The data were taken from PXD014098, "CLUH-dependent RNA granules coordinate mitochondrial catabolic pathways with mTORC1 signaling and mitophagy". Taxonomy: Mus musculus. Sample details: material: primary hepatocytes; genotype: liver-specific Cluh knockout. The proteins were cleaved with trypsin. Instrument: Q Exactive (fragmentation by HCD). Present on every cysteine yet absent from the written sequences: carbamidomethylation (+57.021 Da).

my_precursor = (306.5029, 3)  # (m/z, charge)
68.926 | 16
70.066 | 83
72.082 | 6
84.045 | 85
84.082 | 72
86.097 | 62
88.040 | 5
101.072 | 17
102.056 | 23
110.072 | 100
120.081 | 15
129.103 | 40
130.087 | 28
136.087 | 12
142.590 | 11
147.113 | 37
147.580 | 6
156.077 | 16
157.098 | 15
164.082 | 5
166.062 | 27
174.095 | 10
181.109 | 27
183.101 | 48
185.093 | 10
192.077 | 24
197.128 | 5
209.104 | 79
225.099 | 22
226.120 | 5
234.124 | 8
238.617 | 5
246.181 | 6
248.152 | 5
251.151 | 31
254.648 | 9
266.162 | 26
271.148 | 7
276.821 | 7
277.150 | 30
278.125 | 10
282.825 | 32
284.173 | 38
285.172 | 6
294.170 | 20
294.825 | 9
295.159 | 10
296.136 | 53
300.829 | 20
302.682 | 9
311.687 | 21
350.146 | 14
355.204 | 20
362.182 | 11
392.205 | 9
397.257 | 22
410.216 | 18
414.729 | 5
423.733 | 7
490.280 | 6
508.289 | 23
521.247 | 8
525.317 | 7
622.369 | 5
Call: AHSPQIHK
Posterior probability: 0.99
Mods: none; Backbone bonds with an ion: 7 of 7; Precursor neutral mass: 916.487 Da
Ions assigned: 147.11 y1, 284.17 y2, 142.59 y2^2, 397.26 y3, 525.32 y4, 622.37 y5, 311.69 y5^2, 355.20 y6^2, 423.73 y7^2, 282.83 y7^3, 209.10 b2, 296.14 b3, 521.25 b5, 129.10 y1-H2O, 130.09 y1-NH3, 266.16 y2-H2O, 508.29 y4-NH3, 254.65 y4-NH3^2, 414.73 y7-H2O^2, 278.13 b3-H2O, 181.11 a2, 300.83 precursor-NH3^3, 157.10 SP-CO internal, 185.09 SP internal, 225.10 HS internal, 226.12 PQ internal, 251.15 IH internal, 70.07 imm. P, 84.05 imm. Q-NH3, 84.08 imm. K-NH3, 86.10 imm. L/I, 101.07 imm. Q, 110.07 imm. H